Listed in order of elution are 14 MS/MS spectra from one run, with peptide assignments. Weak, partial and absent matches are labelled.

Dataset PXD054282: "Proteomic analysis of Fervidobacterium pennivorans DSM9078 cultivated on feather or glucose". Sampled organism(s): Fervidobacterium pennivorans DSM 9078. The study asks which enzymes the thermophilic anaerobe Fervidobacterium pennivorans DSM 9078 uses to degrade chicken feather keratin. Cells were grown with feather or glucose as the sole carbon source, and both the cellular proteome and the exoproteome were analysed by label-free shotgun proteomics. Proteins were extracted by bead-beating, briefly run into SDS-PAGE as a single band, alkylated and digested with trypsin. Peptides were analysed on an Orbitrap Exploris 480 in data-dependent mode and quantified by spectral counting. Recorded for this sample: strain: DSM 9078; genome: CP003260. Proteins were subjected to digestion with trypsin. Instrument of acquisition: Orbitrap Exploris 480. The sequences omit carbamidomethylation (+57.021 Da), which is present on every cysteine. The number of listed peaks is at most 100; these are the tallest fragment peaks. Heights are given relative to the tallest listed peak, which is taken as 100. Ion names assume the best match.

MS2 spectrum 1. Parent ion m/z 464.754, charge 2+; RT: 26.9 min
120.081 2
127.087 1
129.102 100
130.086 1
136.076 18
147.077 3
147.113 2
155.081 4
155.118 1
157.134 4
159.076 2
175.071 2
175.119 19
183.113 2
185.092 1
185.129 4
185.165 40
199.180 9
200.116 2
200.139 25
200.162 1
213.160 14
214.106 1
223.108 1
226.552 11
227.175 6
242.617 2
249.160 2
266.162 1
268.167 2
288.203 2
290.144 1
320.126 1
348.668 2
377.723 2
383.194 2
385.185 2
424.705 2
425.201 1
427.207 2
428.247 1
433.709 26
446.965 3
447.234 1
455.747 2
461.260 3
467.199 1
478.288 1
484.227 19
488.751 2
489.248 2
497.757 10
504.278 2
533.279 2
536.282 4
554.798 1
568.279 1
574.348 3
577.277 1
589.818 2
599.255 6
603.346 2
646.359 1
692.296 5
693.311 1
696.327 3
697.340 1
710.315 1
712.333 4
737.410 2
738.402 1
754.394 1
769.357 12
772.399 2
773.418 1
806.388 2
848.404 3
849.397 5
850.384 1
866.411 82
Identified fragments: no ion series assigned
Rank 1: unknown
Observed mass: 927.493 Da
Part of the spectrum fits: VLIAKPGLDGHDR (3+, m/z 464.27): y1 175.119, b2 213.160, y2 290.144, y3 427.207, y4 484.227, y5 599.255, y6 712.333, y7 769.357, y8 866.411

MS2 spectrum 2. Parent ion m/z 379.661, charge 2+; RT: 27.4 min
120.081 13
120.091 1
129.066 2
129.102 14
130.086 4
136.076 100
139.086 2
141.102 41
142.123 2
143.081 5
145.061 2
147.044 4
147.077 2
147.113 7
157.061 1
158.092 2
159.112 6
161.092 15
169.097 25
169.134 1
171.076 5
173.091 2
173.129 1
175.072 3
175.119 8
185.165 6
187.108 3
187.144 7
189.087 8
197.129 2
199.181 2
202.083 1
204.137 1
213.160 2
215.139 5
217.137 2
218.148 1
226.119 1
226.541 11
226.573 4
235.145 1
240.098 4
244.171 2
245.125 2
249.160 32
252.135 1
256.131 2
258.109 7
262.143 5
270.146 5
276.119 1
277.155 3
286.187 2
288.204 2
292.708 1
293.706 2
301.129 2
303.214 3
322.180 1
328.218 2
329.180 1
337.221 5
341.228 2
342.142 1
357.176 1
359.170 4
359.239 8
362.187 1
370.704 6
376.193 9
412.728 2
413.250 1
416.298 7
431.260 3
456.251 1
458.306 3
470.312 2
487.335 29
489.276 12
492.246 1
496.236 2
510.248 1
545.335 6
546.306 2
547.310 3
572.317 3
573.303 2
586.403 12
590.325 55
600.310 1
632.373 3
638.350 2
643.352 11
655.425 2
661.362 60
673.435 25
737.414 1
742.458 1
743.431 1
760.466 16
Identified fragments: no ion series assigned
Rank 1: unassigned
Observed mass: 757.307 Da
Part of the spectrum fits: YITSSVALRK (3+, m/z 379.89): y1 147.113, b2 277.155, y2 303.214, y3 416.298, y4 487.335, y5 586.403, y6 673.435, y7 760.466

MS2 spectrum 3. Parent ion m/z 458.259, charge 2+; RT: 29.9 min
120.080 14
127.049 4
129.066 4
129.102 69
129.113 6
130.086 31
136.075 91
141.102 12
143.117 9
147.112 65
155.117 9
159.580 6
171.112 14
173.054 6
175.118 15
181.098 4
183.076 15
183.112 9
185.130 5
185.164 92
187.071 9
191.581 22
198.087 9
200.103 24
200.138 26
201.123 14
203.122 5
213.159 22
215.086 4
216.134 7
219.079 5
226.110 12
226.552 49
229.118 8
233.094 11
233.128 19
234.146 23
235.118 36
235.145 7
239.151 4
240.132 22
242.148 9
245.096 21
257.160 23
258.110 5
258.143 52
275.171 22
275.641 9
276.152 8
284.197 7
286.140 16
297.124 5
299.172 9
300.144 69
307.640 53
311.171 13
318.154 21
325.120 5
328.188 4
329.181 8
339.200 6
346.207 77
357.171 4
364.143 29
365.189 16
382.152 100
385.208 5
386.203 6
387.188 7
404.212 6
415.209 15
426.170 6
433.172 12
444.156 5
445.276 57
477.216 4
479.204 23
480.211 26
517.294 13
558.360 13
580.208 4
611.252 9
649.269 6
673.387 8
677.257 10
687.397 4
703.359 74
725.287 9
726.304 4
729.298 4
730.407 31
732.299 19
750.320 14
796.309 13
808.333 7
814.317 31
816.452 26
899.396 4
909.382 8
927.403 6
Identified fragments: [(129.102, "y1-H2O"), (130.086, "y1-NH3"), (147.112, "y1"), (185.164, "a2"), (213.159, "b2"), (258.143, "y2-H2O"), (276.152, "y2"), (386.203, "y3-H2O"), (387.188, "y3-NH3"), (404.212, "y3"), (517.294, "y4"), (703.359, "y6")]
Rank 1: VLGELQEK
Confidence in the match: good
Modified residues: none | Elemental formula: C40H70N10O14 | Observed mass: 914.503 Da | Residues the ladder does not order: V1-L2, G3-E4
Looks chimeric with: HPM(ox)PYGDLVAQK (3+, m/z 457.89): b2 235.118, y2 275.171, y3 346.207, b3 382.152, y4 445.276, b4 479.204, y5 558.360, y6 673.387, y7 730.407, b7 814.317, b8 927.403

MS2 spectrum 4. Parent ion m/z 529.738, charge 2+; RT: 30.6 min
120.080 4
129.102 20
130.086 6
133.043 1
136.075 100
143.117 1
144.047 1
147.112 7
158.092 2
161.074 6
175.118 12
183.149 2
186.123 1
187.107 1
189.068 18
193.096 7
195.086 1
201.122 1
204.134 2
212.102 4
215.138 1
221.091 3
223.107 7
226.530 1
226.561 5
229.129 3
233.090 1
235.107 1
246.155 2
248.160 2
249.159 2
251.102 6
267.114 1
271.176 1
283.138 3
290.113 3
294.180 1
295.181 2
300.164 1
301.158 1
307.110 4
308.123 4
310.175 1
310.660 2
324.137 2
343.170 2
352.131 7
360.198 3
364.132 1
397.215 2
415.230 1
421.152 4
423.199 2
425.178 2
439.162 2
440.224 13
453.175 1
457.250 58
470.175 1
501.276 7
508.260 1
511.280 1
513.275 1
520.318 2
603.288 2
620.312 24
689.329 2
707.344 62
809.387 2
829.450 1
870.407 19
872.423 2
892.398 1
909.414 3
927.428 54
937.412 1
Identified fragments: [(136.075, "immonium Y"), (158.092, "y1-NH3"), (161.074, "a2"), (175.118, "y1"), (189.068, "b2"), (193.096, "int. GY-CO"), (212.102, "int. PN"), (221.091, "int. GY"), (223.107, "int. YS-CO"), (229.129, "y4^2"), (233.090, "int. YS-H2O"), (246.155, "y2"), (251.102, "int. YS"), (283.138, "int. PNA"), (290.113, "int. GYS-H2O"), (308.123, "int. GYS"), (310.660, "y5^2"), (324.137, "a3"), (343.170, "y3-NH3"), (352.131, "b3"), (360.198, "y3"), (421.152, "b4-H2O"), (439.162, "b4"), (440.224, "y4-NH3"), (457.250, "y4"), (603.288, "y5-NH3"), (620.312, "y5"), (689.329, "y6-H2O"), (707.344, "y6"), (870.407, "y7"), (909.414, "y8-H2O"), (927.428, "y8")]
Rank 1: MGYSYPNAR
Confidence in the match: firm
Modified residues: none | Elemental formula: C46H67N13O14S | Observed mass: 1057.461 Da | Residues the ladder does not order: none

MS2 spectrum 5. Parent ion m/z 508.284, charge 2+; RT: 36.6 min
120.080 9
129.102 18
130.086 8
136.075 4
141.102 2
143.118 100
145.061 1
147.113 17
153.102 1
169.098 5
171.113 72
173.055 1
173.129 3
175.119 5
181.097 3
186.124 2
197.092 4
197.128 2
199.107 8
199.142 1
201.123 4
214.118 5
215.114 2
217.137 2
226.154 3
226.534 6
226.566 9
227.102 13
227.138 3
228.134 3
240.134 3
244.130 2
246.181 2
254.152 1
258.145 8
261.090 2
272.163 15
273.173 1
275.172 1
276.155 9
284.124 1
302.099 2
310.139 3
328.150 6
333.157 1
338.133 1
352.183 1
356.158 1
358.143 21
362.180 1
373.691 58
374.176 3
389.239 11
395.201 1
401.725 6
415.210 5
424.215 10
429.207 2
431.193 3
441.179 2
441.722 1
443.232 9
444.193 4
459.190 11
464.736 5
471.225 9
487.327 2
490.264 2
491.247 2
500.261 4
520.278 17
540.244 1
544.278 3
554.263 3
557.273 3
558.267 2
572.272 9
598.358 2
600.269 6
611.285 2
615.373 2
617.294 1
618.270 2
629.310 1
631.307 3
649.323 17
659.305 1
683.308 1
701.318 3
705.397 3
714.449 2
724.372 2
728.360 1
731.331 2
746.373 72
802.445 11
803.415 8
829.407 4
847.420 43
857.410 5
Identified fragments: [(129.102, "y1-H2O"), (130.086, "y1-NH3"), (147.113, "y1"), (186.124, "a2"), (197.092, "b2-NH3"), (214.118, "b2"), (246.181, "y2"), (401.725, "y7^2"), (487.327, "y4"), (705.397, "y6"), (802.445, "y7")]
Rank 1: VNPSMQIVK
Confidence in the match: tentative
Observed mass: 1014.553 Da
Looks chimeric with: AVTPEMIEK (2+, m/z 509.27): b2 171.113, y2 276.155, y3 389.239, y4 520.278, y5 649.323, y6 746.373, y7 847.420

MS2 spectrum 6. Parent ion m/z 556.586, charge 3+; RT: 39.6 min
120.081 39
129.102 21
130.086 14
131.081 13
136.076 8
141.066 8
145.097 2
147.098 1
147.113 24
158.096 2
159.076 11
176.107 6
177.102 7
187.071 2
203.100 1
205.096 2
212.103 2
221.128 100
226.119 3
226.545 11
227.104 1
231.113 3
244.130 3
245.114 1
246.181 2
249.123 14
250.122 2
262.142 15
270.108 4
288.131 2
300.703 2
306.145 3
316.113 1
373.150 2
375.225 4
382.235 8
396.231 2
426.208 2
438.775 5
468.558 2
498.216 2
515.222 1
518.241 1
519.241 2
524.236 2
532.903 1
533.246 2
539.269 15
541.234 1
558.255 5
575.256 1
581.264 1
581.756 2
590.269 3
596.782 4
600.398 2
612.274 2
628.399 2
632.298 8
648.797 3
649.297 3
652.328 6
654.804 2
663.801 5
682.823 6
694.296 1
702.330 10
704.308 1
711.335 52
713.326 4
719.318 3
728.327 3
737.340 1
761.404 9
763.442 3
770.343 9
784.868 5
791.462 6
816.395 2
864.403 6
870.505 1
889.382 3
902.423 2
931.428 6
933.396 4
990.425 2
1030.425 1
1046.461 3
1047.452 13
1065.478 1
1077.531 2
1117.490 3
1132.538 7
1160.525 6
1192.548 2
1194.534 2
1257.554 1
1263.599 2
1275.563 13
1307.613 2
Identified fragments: no ion series assigned
Rank 1: no peptide assigned
Observed mass: 1666.736 Da
Part of the spectrum fits: TFGTADGRPDYNLDK (3+, m/z 557.26): y1 147.113, b2 249.123, y2 262.142, b3 306.145, y3 375.225, y5 652.328, y9 1077.531, y11 1263.599

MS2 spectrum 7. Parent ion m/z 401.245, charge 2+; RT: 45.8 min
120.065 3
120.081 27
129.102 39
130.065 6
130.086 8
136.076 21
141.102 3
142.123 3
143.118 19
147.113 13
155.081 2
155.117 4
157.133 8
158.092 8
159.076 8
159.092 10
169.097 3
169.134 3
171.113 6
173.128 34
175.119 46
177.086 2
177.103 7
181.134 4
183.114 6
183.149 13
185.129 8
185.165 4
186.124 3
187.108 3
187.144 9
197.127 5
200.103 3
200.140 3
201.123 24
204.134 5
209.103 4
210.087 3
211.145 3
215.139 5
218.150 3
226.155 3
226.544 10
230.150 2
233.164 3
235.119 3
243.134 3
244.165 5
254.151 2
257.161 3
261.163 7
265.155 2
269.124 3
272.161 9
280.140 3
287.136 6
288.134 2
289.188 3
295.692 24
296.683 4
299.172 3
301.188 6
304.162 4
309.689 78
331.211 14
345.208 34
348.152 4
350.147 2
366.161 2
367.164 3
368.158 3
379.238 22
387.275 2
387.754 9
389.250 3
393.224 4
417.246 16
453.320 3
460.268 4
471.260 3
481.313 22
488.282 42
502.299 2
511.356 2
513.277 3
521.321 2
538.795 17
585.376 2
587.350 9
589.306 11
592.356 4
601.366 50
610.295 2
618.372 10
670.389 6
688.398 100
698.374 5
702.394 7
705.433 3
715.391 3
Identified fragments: [(158.092, "y1-NH3"), (173.128, "a2"), (175.119, "y1"), (183.114, "b2-H2O"), (201.123, "b2"), (254.151, "int. SLA-H2O"), (272.161, "int. SLA"), (287.136, "y2-NH3"), (301.188, "y5^2"), (304.162, "y2"), (417.246, "y3"), (471.260, "y4-NH3"), (488.282, "y4"), (601.366, "y5"), (670.389, "y6-H2O"), (688.398, "y6")]
Rank 1: ISLAIER
Confidence in the match: firm
Modified residues: none | Elemental formula: C35H64N10O11 | Observed mass: 800.475 Da | Residues the ladder does not order: none

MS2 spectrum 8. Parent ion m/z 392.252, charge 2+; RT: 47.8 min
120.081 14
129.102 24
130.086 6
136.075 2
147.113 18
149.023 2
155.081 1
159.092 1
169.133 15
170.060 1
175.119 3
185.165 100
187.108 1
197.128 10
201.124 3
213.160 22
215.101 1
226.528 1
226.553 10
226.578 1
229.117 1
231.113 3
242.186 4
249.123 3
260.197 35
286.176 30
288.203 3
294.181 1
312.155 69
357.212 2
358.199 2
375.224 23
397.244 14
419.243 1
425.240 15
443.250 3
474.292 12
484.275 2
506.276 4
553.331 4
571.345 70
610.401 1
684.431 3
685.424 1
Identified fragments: [(129.102, "y1-H2O"), (130.086, "y1-NH3"), (147.113, "y1"), (169.133, "int. PV-CO"), (185.165, "a2"), (187.108, "int. VD-CO"), (197.128, "int. PV"), (201.124, "int. DL-CO"), (213.160, "b2"), (215.101, "int. VD"), (229.117, "int. DL"), (242.186, "y2-H2O"), (260.197, "y2"), (286.176, "y5^2"), (312.155, "int. PVD"), (357.212, "y3-H2O"), (358.199, "y3-NH3"), (375.224, "y3"), (425.240, "int. LPVD"), (474.292, "y4"), (553.331, "y5-H2O"), (571.345, "y5"), (684.431, "y6")]
Rank 1: VLPVDLK
Confidence in the match: good
Modified residues: none | Elemental formula: C37H66N8O10 | Observed mass: 782.489 Da | Residues the ladder does not order: none

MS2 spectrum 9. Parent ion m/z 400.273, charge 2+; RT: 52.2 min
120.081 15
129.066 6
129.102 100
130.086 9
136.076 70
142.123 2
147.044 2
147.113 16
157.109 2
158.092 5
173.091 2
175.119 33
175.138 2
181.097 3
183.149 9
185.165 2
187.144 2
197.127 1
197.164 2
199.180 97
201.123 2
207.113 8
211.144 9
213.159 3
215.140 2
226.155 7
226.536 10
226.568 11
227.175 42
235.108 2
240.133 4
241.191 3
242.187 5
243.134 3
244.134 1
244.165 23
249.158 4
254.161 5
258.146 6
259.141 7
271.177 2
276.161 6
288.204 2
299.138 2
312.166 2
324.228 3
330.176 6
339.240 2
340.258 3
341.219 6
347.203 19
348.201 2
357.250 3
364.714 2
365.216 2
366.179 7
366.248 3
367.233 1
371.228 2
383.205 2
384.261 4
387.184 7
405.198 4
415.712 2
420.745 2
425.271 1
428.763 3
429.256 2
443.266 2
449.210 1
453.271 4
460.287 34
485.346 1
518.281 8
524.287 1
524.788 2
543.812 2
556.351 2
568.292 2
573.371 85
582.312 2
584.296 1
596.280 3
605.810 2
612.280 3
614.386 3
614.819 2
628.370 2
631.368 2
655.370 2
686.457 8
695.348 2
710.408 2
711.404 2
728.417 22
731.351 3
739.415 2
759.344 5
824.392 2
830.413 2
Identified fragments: [(157.109, "y1-H2O"), (158.092, "y1-NH3"), (173.091, "int. AT"), (175.119, "y1"), (199.180, "a2"), (227.175, "b2"), (259.141, "y2-NH3"), (330.176, "y3-NH3"), (340.258, "b3"), (347.203, "y3"), (460.287, "y4"), (573.371, "y5"), (686.457, "y6")]
Rank 1: LIILATR
Confidence in the match: good
Modified residues: none | Elemental formula: C37H70N10O9 | Observed mass: 798.531 Da | Residues the ladder does not order: A5-T6
Looks chimeric with: LLIKPIIEEK (3+, m/z 399.26): y1 147.113, y3 405.198, y4 518.281, y5 631.368, y6 728.417

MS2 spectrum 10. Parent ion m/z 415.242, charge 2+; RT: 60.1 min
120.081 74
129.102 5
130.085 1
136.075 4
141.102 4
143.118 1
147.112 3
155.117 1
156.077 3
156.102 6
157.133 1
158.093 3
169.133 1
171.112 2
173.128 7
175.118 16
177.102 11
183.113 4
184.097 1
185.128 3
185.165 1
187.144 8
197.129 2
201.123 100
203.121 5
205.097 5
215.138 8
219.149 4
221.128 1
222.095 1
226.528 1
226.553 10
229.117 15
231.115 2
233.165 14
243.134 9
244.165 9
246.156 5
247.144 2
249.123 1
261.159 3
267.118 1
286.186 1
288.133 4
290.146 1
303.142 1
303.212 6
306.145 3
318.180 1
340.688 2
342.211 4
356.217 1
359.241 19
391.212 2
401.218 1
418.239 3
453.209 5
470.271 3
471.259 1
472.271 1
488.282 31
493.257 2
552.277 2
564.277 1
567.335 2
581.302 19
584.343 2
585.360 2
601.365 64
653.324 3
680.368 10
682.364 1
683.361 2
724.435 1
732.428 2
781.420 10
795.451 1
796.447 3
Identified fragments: [(157.133, "int. IA-CO"), (158.093, "y1-NH3"), (175.118, "y1"), (185.128, "int. IA"), (201.123, "a2"), (215.138, "int. LE-CO"), (229.117, "b2"), (243.134, "int. LE"), (246.156, "y2"), (342.211, "y3-NH3"), (356.217, "int. ILE"), (359.241, "y3"), (470.271, "y4-H2O"), (471.259, "y4-NH3"), (488.282, "y4"), (584.343, "y5-NH3"), (601.365, "y5")]
Rank 1: DILEIAR
Confidence in the match: good
Modified residues: none | Elemental formula: C36H64N10O12 | Observed mass: 828.469 Da | Residues the ladder does not order: D1-I2
Looks chimeric with: FLGFTVYDRK (3+, m/z 415.89): y1 147.112, b2 261.159, y2 303.212, b3 318.180, y3 418.239, y4 581.302, y5 680.368, y6 781.420

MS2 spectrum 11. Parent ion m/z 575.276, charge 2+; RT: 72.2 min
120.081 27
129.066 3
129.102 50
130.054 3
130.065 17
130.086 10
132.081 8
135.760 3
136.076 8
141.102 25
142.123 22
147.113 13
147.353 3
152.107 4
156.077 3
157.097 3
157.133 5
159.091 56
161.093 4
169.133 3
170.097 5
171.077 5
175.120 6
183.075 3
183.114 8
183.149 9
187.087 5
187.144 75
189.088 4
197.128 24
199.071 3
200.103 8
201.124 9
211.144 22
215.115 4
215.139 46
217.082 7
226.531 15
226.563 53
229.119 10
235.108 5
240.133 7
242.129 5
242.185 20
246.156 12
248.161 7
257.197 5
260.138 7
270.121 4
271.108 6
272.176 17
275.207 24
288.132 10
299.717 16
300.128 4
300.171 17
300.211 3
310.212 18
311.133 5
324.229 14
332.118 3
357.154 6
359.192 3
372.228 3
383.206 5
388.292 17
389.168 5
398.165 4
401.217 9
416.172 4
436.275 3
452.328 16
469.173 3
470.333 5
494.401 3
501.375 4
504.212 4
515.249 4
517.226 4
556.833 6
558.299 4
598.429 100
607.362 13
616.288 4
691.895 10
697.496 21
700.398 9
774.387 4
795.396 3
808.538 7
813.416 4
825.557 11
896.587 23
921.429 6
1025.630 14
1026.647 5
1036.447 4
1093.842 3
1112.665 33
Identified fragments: no ion series assigned
Rank 1: unknown
Observed mass: 1148.537 Da

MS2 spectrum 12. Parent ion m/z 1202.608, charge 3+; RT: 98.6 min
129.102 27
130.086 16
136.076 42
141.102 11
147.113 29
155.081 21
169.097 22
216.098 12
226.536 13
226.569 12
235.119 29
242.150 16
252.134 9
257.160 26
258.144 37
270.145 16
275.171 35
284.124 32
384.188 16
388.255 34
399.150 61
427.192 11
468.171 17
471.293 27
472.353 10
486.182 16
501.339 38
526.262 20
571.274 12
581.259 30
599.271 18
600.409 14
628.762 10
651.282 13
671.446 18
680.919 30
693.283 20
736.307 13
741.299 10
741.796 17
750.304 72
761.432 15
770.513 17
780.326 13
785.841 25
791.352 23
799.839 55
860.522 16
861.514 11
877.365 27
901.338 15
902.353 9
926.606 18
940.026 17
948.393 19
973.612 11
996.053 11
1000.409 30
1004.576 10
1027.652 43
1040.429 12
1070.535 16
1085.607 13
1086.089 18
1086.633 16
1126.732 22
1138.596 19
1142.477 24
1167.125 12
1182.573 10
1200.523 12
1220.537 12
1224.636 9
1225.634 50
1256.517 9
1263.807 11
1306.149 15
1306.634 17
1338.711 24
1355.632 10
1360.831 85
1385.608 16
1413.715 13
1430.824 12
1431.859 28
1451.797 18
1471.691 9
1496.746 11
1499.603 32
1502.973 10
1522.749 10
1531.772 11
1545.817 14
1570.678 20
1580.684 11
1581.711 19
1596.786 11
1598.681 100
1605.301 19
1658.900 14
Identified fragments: [(129.102, "y1-H2O"), (130.086, "y1-NH3"), (147.113, "y1"), (427.192, "b5-H2O"), (472.353, "y4"), (526.262, "b6-H2O"), (1138.596, "y10"), (1182.573, "b24-NH3^2"), (1225.634, "y11"), (1338.711, "y12"), (1451.797, "y13"), (1531.772, "y29^2")]
Rank 1: AGTNTVATTTTDETGKASFSNVLLSSTTDFDIVIK
Confidence in the match: tentative
Observed mass: 3604.802 Da

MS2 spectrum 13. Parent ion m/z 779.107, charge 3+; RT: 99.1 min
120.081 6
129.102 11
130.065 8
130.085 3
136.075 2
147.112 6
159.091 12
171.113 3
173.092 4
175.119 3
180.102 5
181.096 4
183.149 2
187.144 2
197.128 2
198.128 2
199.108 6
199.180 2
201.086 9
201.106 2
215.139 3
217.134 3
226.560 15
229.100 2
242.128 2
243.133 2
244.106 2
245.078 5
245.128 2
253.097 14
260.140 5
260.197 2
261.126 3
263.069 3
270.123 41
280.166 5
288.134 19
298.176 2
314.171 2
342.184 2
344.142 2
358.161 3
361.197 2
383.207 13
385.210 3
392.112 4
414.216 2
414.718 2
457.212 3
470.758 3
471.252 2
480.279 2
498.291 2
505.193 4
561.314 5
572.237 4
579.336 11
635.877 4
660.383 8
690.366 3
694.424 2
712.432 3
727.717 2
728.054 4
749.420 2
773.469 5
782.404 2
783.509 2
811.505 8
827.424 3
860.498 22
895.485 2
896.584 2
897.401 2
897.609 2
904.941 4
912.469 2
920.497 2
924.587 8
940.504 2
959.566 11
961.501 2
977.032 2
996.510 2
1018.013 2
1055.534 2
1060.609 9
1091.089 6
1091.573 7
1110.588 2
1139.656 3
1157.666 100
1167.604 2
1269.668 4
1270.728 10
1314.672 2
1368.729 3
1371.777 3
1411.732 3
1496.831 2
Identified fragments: [(120.081, "immonium F"), (129.102, "y1-H2O"), (130.085, "y1-NH3"), (136.075, "immonium Y"), (147.112, "y1"), (260.140, "y2-H2O"), (261.126, "y2-NH3"), (694.424, "b6-H2O"), (712.432, "b6"), (782.404, "y6"), (783.509, "a7"), (811.505, "b7"), (895.485, "y7"), (896.584, "a8"), (924.587, "b8"), (1110.588, "y9"), (1167.604, "y10"), (1314.672, "y11"), (1411.732, "y12")]
Rank 1: IRDILTVLPFGNTLYVLEMK
Confidence in the match: good
Modified residues: none | Elemental formula: C109H179N25O29S | Observed mass: 2334.299 Da | Residues the ladder does not order: I1-T6, N12-T13, Y15-M19

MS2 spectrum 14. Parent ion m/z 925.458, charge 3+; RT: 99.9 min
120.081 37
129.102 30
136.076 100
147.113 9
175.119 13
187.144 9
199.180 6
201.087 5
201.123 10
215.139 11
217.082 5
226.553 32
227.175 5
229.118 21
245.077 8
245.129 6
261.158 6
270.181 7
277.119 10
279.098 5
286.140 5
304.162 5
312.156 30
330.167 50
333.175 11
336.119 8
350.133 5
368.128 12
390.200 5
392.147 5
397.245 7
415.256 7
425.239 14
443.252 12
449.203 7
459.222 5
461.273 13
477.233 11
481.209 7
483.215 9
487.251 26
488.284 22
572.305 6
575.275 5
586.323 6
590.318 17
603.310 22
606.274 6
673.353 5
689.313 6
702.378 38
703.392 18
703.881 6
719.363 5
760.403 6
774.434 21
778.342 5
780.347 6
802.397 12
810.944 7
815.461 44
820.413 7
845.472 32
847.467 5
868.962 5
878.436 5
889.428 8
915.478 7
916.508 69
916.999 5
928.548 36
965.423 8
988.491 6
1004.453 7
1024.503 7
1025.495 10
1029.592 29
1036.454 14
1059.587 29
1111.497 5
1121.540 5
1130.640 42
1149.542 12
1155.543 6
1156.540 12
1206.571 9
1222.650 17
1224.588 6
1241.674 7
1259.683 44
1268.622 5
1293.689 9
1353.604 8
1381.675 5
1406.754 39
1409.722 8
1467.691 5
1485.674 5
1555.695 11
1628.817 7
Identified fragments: [(120.081, "b2-H2O^2"), (129.102, "y1-H2O"), (136.076, "immonium Y"), (147.113, "y1"), (390.200, "y3"), (487.251, "y4"), (586.323, "y5"), (673.353, "y6"), (889.428, "y8"), (988.491, "y9"), (1121.540, "b10"), (1268.622, "b11"), (1381.675, "b12")]
Rank 1: KQAFAESLMDFLYEIVESSVPNEK
Confidence in the match: fair
Observed mass: 2773.352 Da